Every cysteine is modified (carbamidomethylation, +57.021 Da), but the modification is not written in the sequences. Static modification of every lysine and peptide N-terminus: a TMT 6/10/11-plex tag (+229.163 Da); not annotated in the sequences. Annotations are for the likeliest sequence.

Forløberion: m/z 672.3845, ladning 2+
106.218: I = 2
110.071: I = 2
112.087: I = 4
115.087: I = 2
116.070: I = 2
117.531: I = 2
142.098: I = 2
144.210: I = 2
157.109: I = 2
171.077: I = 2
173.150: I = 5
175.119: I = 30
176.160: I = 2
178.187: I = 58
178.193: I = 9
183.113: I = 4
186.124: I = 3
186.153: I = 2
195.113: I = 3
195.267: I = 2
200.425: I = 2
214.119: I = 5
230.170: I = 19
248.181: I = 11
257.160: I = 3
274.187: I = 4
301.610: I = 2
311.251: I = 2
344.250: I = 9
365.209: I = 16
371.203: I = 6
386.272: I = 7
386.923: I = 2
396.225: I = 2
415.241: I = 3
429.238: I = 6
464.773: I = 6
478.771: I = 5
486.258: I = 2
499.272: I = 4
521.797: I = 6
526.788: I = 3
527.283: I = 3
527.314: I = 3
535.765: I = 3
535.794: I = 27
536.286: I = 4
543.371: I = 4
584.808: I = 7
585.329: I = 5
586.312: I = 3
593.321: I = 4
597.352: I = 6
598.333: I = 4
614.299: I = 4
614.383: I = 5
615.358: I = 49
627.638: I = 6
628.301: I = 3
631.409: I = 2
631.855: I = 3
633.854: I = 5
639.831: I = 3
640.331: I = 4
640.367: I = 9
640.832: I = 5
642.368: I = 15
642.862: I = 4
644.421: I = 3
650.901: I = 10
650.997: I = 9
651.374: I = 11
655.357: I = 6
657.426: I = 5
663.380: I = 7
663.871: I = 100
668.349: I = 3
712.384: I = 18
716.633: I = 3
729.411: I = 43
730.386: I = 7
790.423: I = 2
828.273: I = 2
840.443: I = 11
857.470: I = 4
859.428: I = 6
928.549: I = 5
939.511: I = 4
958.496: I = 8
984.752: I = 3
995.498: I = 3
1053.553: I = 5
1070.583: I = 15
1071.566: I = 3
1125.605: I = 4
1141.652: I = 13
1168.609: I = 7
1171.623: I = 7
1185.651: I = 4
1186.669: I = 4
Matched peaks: 175.119 (y1), 274.187 (y2), 615.358 (y5), 730.386 (y6), 859.428 (y7), 958.496 (y8), 386.272 (b1), 614.383 (b3), 729.411 (b4), 365.209 (b4++), 857.470 (b5), 429.238 (b5++), 478.771 (b6++), 1070.583 (b7), 535.794 (b7++), 585.329 (b8++), 157.109 (y1-H2O), 257.160 (y2-NH3), 371.203 (y3-NH3), 598.333 (y5-NH3), 597.352 (b3-NH3), 712.384 (b4-NH3), 840.443 (b5-NH3), 939.511 (b6-NH3), 1053.553 (b7-NH3), 526.788 (b7-H2O++), 527.283 (b7-NH3++), 663.380 (prec-H2O++), 663.871 (prec-NH3++), 186.124 (int VN-CO), 214.119 (int VN), 112.087 (immonium R-NH3), 230.170 (cleaved tag)
Leading candidate: RVEDQVNVR (prob. 99%)
Modifications: only the fixed ones | Molecular formula: C53[13C]4H99N18[15N]O18 | Theoretical neutral mass: 1342.7520 Da | Bonds covered: 8 of 8 | Protein: Spectrin beta chain, erythrocytic (SPTB, P11277) | Position in protein: 1423-1431 | Residues the ladder does not order: none

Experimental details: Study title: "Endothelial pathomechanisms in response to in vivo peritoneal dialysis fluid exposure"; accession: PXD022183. Sample from Homo sapiens. Micro-dissected arteriolar rings lysed in urea/thiourea/CHAPS buffer, FASP tryptic digestion, TMT 10-plex labelling, pooled, high-pH reverse-phase offline fractionation, low-pH nano-LC-MS/MS with data-dependent top-15 HCD on Orbitrap. Digestion: trypsin. Recorded with HCD fragmentation (instrument: Q Exactive).